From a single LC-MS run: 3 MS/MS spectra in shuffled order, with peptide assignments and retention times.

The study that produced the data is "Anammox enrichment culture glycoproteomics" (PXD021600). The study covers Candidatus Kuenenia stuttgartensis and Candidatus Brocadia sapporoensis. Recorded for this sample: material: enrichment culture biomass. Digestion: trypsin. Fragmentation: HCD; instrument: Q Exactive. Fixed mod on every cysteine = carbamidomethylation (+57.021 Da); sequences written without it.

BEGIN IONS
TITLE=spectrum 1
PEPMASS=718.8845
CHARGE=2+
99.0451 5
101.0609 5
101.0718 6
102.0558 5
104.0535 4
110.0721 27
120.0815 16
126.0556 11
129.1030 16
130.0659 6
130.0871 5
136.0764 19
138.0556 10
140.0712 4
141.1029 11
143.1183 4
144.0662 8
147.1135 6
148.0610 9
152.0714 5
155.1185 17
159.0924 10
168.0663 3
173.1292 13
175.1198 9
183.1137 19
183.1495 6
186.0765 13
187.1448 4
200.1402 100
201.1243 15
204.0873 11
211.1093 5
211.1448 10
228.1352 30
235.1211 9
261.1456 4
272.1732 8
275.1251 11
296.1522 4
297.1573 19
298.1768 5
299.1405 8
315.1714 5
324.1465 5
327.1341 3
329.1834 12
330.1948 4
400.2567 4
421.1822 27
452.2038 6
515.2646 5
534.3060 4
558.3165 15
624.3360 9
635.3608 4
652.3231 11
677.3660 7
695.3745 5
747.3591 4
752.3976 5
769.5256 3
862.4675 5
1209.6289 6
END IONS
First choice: NISIQWHPLSLE (99%)
Fragment annotation: immonium Q at 101.0718, immonium E at 102.0558, immonium H at 110.0721, y1 at 148.0610, immonium W at 159.0924, a2 at 200.1402, b2-NH3 at 211.1093, b2 at 228.1352, y2 at 261.1456, b3-H2O at 297.1573, int(PLS) at 298.1768, b3 at 315.1714, int(SIQ) at 329.1834, int(QWH) at 452.2038, int(SIQW) at 515.2646, y5 at 558.3165, y6-H2O at 677.3660, y6 at 695.3745, y10 at 1209.6289
Elution time: 91.1 minutes

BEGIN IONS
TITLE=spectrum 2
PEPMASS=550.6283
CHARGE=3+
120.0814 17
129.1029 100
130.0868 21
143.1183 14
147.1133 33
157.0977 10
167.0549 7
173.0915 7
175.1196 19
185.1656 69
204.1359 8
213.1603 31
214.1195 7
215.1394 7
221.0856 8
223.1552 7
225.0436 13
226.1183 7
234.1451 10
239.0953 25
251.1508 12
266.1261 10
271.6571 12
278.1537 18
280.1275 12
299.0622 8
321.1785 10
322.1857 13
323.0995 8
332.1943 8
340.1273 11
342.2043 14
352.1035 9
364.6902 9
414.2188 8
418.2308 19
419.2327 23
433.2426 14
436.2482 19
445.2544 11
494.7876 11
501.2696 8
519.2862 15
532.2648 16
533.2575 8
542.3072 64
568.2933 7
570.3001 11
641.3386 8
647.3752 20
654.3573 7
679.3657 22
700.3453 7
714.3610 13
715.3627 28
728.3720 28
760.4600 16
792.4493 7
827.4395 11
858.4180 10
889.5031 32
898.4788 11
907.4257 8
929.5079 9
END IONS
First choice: GVGEHQIHIHPQAAR (99%)
Fragment annotation: a2 at 129.1029, b2 at 157.0977, y1 at 175.1196, b3 at 214.1195, y5(2+) at 271.6571, y4 at 445.2544, y5 at 542.3072, y11(2+) at 654.3573, y6 at 679.3657, y7 at 792.4493, b8 at 858.4180, y8 at 929.5079
Elution time: 19.3 minutes

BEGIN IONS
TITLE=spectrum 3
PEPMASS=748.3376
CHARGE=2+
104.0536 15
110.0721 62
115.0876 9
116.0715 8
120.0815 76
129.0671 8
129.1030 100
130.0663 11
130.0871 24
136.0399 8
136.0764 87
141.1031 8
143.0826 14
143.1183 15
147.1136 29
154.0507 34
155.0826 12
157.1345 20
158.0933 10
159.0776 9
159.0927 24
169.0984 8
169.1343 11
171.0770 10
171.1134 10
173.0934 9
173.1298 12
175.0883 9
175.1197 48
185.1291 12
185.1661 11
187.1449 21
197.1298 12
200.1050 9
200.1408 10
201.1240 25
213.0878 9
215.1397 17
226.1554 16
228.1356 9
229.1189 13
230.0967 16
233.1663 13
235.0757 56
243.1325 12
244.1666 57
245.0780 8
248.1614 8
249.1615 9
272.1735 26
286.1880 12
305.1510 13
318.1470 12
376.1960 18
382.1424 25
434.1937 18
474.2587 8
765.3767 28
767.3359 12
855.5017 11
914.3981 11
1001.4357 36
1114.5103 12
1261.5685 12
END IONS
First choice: SM(+15.99)FISFFEN(+0.98)SNR (85%); or SM(+15.99)FISFFENSN(+0.98)R (10%)
Localization is not certain.
Fragment annotation under the best match: immonium M at 104.0536, immonium F at 120.0815, y1-NH3 at 158.0933, b2-CH4SO at 171.0770, y1 at 175.1197, b2 at 235.0757, b3-CH4SO at 318.1470, y3 at 376.1960, b3 at 382.1424, y6 at 767.3359, y7 at 914.3981, y8 at 1001.4357, y9 at 1114.5103
Elution time: 84.6 minutes